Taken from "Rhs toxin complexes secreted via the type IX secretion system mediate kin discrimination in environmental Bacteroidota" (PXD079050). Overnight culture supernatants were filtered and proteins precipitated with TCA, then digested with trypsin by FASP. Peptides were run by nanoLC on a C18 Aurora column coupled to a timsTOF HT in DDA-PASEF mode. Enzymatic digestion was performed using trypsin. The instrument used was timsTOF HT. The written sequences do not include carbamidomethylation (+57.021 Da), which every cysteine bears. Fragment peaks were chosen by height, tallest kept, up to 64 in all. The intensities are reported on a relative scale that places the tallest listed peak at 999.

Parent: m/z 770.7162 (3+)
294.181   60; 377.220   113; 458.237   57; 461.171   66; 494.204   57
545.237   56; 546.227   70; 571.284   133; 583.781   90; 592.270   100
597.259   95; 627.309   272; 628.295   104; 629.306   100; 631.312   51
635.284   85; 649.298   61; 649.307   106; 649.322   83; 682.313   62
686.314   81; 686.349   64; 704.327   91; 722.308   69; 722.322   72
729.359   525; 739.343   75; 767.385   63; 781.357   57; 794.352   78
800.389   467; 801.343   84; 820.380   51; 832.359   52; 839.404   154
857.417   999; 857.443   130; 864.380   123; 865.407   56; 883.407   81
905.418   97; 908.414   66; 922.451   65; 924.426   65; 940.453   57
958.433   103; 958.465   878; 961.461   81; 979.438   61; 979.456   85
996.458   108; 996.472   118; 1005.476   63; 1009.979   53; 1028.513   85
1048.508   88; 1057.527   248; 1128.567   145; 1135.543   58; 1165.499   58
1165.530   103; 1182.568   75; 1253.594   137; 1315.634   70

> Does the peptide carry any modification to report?
The answer is no.

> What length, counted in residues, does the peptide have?
22 amino acid residues.

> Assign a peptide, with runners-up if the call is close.
GSIFYNNSLWAVTGATGGGYFK (99%)

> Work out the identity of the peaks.
857.42 [y(9)]; 958.47 [y(10)]; 729.36 [y(7)]; 800.39 [y(8)]; 1057.53 [y(11)]; 839.40 [y(9)-H2O]; 1128.57 [y(12)]; 1253.59 [b(11)]; 571.28 [y(5)]; 996.47 [b(9)]; 1165.53 [b(10)-NH3]; 979.46 [b(9)-NH3]; 649.32 [y(13)-NH3(2+)]; 883.41 [b(8)]; 1182.57 [b(10)]; 682.31 [b(6)]; 294.18 [y(2)]; 458.24 [internal SLWA]; 940.45 [y(10)-H2O]

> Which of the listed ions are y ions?
y2, y5, y7, y8, y9, y10, y11 and y12.

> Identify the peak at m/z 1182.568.
It is b(10) at m/z 1182.568: the first 10 residues (GSIFYNNSLW), charge 1+.